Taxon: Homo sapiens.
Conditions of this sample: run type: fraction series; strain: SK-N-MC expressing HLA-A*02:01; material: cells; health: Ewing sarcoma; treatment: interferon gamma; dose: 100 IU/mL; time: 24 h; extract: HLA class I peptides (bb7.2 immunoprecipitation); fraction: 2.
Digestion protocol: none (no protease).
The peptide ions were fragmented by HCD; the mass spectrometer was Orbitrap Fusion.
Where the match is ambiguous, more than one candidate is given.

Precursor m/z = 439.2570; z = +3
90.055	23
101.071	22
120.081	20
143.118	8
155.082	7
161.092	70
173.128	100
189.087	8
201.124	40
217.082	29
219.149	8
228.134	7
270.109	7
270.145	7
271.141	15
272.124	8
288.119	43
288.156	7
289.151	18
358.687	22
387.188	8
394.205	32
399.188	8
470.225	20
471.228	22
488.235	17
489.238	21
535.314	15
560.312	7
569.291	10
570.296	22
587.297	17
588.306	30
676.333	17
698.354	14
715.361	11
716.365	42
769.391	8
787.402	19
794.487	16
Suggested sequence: FVM[+15.9949]KPPQVVRV (likely)
Observed mass: 1314.749 Da
Ions assigned: 101.07: Imm-Q, 358.69: b6²⁺, 120.08: Imm-F, 794.49: y7, 535.31: y9²⁺, 219.15: a2